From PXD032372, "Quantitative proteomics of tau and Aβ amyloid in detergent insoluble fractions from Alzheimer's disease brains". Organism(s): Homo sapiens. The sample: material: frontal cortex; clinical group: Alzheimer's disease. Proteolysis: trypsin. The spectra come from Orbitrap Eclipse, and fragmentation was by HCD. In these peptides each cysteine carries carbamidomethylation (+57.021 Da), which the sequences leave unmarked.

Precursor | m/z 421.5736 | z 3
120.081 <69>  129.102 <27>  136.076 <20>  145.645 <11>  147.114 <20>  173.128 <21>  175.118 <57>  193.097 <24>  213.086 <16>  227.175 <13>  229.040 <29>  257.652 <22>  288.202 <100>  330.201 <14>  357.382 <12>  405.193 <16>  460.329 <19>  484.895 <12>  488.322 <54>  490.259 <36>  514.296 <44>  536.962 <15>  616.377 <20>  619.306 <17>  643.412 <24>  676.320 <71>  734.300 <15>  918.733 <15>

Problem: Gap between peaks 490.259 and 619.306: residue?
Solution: The match is glutamate (E): gap 129.047, residue mass 129.043.

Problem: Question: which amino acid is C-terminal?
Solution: It is arginine (R).

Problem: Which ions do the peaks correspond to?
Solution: 120.081 [imm F] | 175.118 [y1] | 288.202 [y2] | 460.329 [a4] | 488.322 [b4] | 490.259 [y4] | 619.306 [y5] | 676.320 [y6]

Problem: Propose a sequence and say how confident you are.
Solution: {"KVLFVGESDIR": "very strong, 99%"}